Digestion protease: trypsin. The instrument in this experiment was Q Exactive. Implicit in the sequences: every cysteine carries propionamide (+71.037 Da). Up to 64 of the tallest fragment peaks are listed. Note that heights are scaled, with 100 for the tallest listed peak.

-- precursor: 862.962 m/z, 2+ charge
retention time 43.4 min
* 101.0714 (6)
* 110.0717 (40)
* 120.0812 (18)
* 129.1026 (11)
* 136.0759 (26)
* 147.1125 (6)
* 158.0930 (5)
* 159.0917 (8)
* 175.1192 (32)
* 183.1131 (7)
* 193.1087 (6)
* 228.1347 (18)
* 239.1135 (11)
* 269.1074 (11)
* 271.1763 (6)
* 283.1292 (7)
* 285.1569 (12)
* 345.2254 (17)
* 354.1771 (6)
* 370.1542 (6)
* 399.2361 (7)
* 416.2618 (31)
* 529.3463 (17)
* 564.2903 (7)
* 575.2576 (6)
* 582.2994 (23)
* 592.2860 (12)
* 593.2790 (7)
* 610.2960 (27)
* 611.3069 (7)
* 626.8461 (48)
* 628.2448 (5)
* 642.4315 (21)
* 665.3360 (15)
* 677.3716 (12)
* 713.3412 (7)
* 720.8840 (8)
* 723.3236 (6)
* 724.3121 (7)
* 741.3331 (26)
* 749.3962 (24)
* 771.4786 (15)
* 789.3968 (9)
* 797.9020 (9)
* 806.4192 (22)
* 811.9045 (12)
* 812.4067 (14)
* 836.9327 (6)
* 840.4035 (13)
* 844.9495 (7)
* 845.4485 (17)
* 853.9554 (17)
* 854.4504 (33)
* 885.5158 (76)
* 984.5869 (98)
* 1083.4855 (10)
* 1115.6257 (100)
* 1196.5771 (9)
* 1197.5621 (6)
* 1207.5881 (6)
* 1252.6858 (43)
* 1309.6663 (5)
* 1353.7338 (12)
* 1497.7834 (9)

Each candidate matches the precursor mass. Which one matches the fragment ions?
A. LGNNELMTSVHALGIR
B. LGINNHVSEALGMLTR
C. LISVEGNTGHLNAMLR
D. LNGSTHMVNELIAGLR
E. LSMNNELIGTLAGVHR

Option D. Matched b and y ions per candidate: 7 for A, 2 for B, 3 for C, 25 for D and 2 for E.

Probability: 99%
Assignments: 110.0717 [immonium H], 158.0930 [y1-NH3], 175.1192 [y1], 228.1347 [b2], 239.1135 [internal-TH], 269.1074 [internal-HM], 271.1763 [y2-NH3], 285.1569 [b3], 345.2254 [y3], 354.1771 [b4-H2O], 370.1542 [internal-THM], 399.2361 [y4-NH3], 416.2618 [y4], 529.3463 [y5], 582.2994 [a6], 592.2860 [b6-H2O], 610.2960 [b6], 626.8461 [y11++], 642.4315 [y6], 677.3716 [y12++], 713.3412 [a7], 720.8840 [y13++], 723.3236 [b7-H2O], 724.3121 [b7-NH3], 741.3331 [b7], 749.3962 [y14++], 771.4786 [y7], 797.9020 [y15-NH3++], 806.4192 [y15++], 812.4067 [a8], 840.4035 [b8], 853.9554 [precursor-H2O++], 854.4504 [precursor-NH3++], 885.5158 [y8], 984.5869 [y9], 1083.4855 [b10], 1115.6257 [y10], 1196.5771 [b11], 1252.6858 [y11], 1309.6663 [b12], 1353.7338 [y12], 1497.7834 [y14]